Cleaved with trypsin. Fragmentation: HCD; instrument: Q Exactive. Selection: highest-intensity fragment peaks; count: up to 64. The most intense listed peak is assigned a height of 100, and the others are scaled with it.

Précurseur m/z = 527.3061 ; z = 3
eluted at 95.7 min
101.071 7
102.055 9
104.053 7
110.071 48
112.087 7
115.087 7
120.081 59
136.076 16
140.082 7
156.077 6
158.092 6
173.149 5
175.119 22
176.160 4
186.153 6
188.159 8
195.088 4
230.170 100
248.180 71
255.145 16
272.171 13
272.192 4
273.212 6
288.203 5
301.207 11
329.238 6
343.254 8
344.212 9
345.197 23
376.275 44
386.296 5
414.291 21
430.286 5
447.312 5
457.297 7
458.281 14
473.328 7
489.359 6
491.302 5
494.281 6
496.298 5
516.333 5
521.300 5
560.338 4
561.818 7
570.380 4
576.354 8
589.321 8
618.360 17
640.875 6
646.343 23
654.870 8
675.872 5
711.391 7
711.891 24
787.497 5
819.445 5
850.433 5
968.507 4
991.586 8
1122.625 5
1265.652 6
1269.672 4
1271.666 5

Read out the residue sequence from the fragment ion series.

Precursor m/z 527.3061 at 3+ works out to 1578.896 Da neutral mass.

y ladder (C-terminus first), start = water + proton (19.018):
y1 175.119: +156.101 = R
y2 272.171: +97.052 = P
y? 787.497: +515.326 = an unassigned stretch
y? 991.586: +204.089 = a gap that fits F + G (order open)
y? 1122.625: +131.039 = M
Delta mass, final y ion to intact peptide (MH+): 457.28 = a gap that fits D + L/I, or E + V, after taking off the terminal +229.16 (order open)

b series, read from the N-terminus, beginning at a proton (1.007):
b1 345.197: +344.190 = D with the terminal +229.16
b2 458.281: +113.084 = L/I
b3 589.321: +131.040 = M
b4 646.343: +57.022 = G
b6 850.433: +204.090 = a gap that fits F + G (order open)

Joining the ladders at b 646.343 and y 787.497: 147.07 = F
Joining the ladders at b 850.433 and y 787.497: 57.02 = G
Joining the ladders at b 850.433 and y 272.171: 458.31 = a gap that fits K(+229.16) + T (order open)

Putting the steps together: [TMT6plex]-DLMGFG[gap 458.31]PR. This is not a full sequence. Any L could be I.

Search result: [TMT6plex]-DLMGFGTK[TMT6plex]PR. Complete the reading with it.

458.31: TK[TMT6plex], 458.306 by calculation
Total: 1578.896 Da calculated, 1578.896 Da from the precursor.

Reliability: secure
Fragment assignments: {"immonium M": 104.053, "immonium R-NH3": 112.087, "immonium F": 120.081, "y1-NH3": 158.092, "y1": 175.119, "intact tag": 230.170, "y2-NH3": 255.145, "y2": 272.171, "b1": 345.197, "a2": 430.286, "b2": 458.281, "y7++": 496.298, "GTK[TMT6plex] internal": 516.333, "p-H2O+++": 521.300, "y8++": 561.818, "b3": 589.321, "y9++": 618.360, "b4": 646.343, "b8++": 654.870, "y5": 787.497, "b6": 850.433, "y7": 991.586, "y8": 1122.625}